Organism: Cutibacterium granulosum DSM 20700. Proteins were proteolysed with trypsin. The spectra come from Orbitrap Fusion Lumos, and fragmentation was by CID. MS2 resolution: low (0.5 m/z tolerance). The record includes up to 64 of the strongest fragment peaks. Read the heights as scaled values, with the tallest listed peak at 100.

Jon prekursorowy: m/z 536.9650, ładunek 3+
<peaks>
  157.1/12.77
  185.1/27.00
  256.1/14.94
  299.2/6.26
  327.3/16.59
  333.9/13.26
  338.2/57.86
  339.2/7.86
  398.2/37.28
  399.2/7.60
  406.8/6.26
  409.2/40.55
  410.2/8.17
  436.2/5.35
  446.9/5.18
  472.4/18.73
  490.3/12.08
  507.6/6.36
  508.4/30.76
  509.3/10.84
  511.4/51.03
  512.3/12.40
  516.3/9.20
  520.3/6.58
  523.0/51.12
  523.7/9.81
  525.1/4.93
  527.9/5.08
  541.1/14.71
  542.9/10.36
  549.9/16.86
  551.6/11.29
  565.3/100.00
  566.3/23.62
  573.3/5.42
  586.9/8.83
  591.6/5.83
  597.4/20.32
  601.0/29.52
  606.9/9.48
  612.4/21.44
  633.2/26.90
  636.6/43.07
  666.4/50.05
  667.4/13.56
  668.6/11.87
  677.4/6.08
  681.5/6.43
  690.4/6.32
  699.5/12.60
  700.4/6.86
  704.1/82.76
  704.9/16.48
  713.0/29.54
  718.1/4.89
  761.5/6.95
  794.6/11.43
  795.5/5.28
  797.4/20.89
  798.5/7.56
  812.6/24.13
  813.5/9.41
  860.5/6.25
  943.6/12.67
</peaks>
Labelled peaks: {"338.2": "y2", "409.2": "y3", "508.4": "y4", "565.3": "y5", "666.4": "y6", "333.9": "y6++", "797.4": "y7", "549.9": "y10++", "677.4": "y13++", "713.0": "y14++", "185.1": "b2", "327.3": "b4", "398.2": "b5", "511.4": "b6", "612.4": "b7", "699.5": "b8", "812.6": "b9", "406.8": "b9++", "943.6": "b10", "472.4": "b10++", "523.0": "b11++", "551.6": "b12++", "601.0": "b13++", "636.6": "b14++", "718.1": "b15++", "446.9": "y8-H2O++", "597.4": "y11-H2O++", "681.5": "b8-H2O", "299.2": "a4", "157.1": "y1-H2O or a2", "490.3": "y4-H2O or y9-H2O++", "410.2": "y3 13C", "509.3": "y4 13C", "512.3": "b6 13C", "566.3": "y5 13C", "667.4": "y6 13C", "700.4": "b8 13C", "798.5": "y7 13C", "813.5": "b9 13C"}
Rank 1: ALAAAITSLMTGVAYR [99%]
Calculated mass: 1607.8705 Da
Cleavages seen: 14 of 15
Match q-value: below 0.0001
From protein: Vitamin B12-dependent ribonucleotide reductase (H641_01046, U1FF72)
Location: 453-468
Organism: Cutibacterium granulosum
Order taken from the database: A1-L2